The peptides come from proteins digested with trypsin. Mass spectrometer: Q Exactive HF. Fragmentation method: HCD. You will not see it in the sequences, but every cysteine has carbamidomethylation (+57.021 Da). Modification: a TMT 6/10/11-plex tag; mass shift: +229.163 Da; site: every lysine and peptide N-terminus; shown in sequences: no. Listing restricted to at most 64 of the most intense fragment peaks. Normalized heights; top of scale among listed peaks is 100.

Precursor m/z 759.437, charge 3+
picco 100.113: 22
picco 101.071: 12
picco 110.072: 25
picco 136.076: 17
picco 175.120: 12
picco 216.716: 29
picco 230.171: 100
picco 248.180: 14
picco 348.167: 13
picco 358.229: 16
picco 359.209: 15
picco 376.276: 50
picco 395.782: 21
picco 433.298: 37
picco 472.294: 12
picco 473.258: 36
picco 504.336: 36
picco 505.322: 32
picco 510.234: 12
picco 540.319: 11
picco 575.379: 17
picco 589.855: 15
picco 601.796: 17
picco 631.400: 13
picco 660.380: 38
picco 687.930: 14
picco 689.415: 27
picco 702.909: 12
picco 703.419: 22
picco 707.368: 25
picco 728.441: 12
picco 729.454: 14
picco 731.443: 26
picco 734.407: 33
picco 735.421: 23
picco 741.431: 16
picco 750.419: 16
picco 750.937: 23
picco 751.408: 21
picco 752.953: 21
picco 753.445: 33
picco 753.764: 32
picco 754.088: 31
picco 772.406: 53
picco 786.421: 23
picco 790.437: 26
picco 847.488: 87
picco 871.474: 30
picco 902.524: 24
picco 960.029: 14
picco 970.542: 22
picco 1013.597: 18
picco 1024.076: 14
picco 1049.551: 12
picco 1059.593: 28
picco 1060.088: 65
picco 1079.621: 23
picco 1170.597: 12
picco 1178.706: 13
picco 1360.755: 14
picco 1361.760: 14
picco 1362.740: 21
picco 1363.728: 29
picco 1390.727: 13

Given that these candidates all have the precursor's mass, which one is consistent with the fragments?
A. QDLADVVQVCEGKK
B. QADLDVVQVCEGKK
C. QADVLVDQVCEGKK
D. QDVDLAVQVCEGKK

It is A, QDLADVVQVCEGKK. For the b and y ions, the match counts are 15 for A, 13 for B, 9 for C and 13 for D.

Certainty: 0.98
Assigned peaks:
376.276 → y1 +K
395.782 → y3^2 +GK
1079.621 → y5 +CE
540.319 → y5^2
1178.706 → y6 +V
589.855 → y6^2
703.419 → y8^2 +VQ
752.953 → y9^2 +V
902.524 → y12^2 +LAD
960.029 → y13^2 +D
358.229 → b1 +Q
473.258 → b2 +D
772.406 → b5 +LAD
871.474 → b6 +V
970.542 → b7 +V
753.764 → precursor-NH3^3
101.071 → imm. Q
230.171 → cleaved tag